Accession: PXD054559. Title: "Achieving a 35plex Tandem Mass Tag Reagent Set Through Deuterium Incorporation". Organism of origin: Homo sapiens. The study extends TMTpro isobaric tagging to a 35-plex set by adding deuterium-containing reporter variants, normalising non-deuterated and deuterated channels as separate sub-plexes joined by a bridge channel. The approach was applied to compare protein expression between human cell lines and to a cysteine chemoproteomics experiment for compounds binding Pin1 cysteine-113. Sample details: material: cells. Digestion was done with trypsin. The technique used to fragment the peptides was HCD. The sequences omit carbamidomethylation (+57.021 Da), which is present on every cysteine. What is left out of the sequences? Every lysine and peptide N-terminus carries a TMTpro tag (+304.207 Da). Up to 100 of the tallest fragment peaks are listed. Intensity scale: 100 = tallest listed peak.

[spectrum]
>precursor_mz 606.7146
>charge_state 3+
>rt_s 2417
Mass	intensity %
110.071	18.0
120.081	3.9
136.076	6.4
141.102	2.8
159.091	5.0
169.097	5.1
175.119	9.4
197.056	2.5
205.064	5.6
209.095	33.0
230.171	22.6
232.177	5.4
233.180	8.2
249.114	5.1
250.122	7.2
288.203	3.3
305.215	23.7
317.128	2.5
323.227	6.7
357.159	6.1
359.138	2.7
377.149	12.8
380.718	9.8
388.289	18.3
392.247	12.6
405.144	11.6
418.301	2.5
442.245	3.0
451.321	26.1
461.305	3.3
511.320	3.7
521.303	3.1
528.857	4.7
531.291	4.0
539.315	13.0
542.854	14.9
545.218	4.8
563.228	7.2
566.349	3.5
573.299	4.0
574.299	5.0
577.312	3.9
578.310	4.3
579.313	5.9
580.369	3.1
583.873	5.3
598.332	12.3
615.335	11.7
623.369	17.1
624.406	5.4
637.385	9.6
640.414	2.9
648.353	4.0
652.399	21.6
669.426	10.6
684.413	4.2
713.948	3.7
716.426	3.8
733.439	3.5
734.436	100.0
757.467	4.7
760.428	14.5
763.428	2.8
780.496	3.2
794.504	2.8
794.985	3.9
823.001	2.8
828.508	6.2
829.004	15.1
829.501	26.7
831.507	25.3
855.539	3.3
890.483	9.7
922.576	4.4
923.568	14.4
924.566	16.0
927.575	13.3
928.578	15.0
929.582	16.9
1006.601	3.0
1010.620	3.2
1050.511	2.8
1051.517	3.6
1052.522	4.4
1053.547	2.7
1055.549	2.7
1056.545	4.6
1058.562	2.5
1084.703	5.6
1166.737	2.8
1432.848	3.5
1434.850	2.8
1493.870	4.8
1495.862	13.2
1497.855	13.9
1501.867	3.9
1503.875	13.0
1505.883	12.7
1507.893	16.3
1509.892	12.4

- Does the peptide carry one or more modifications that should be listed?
  The answer is no.

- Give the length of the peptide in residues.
  It has 8 residues.

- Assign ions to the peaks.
  451.321: y(1) +K
637.385: y(3) +GE
734.436: y(4) +P
1166.737: y(5) +K
583.873: y(5)^2+
640.414: y(6)^2+ +L
713.948: y(7)^2+ +F
392.247: b(1) +S
539.315: b(2) +F
652.399: b(3) +L
1084.703: b(4) +K
542.854: b(4)^2+
684.413: b(7)^2+ +PGE
716.426: y(4)-18
521.303: b(2)-18
511.320: a(2)
624.406: a(3)
120.081: immonium F
305.215: cleaved tag

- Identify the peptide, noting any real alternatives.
  SFLKPGEK (prob. 0.99)

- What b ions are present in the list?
  b1, b2, b3, b4 and b7.

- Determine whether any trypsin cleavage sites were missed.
  Missed cleavages: none.